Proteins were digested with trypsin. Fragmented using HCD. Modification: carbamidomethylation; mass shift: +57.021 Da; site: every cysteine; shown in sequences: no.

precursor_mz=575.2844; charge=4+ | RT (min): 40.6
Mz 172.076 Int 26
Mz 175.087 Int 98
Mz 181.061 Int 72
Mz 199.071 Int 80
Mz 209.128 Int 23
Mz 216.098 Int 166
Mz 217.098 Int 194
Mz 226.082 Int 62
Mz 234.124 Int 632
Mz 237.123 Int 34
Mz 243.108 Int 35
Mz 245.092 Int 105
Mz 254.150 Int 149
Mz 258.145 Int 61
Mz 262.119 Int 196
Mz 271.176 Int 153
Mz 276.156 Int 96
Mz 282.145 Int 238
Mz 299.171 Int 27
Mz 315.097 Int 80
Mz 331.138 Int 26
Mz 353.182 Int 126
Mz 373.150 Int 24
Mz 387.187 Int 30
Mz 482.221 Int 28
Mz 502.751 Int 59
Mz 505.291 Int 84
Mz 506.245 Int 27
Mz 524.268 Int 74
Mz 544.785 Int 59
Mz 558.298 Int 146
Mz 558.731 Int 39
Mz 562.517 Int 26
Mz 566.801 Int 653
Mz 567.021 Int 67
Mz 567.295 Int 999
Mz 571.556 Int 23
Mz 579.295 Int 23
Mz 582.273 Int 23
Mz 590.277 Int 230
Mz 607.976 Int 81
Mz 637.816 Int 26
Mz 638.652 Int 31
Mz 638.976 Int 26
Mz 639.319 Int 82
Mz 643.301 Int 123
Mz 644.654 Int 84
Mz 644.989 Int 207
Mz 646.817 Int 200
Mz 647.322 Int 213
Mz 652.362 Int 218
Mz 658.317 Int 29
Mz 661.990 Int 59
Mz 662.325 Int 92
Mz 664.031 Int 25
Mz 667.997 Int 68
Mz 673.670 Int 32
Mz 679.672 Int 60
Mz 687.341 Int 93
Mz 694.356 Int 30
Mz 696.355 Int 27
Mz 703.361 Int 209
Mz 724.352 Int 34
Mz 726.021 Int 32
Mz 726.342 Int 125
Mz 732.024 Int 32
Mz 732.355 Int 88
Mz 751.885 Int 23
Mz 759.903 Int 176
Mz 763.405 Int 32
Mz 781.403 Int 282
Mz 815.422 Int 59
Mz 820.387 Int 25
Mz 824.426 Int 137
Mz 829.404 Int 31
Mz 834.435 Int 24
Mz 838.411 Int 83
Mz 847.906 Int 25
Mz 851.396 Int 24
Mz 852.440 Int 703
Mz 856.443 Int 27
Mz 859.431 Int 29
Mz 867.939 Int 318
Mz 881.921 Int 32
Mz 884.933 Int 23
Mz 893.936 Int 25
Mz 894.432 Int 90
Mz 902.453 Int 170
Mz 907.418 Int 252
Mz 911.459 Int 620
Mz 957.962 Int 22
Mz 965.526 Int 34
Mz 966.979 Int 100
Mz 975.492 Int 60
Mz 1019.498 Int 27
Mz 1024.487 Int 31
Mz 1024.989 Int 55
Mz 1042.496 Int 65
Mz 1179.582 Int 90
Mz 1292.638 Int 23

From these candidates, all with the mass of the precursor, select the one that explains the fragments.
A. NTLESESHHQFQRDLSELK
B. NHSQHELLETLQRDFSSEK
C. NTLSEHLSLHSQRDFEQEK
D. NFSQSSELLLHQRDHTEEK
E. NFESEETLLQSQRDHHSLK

(D)

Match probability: 99%
Fragment matches:
mz,ion
234.12,a2
911.46,y15++
867.94,y14++
590.28,y9++
647.32,y10++ isotope
703.36,y11++
646.82,y10++
262.12,b2
759.90,y12++
902.45,y15-H2O++
824.43,y13++
643.30,y5
245.09,b2-NH3
966.98,y16-NH3++
276.16,y2
607.98,y15+++
1042.50,y8
258.15,y2-H2O
679.67,y17+++
975.49,y16++
815.42,y13-H2O++
1024.49,y8-H2O
387.19,y3-H2O
694.36,y11-H2O++
859.43,y14-NH3++
506.25,y4
637.82,y10-H2O++
331.14,b3-H2O
1292.64,y10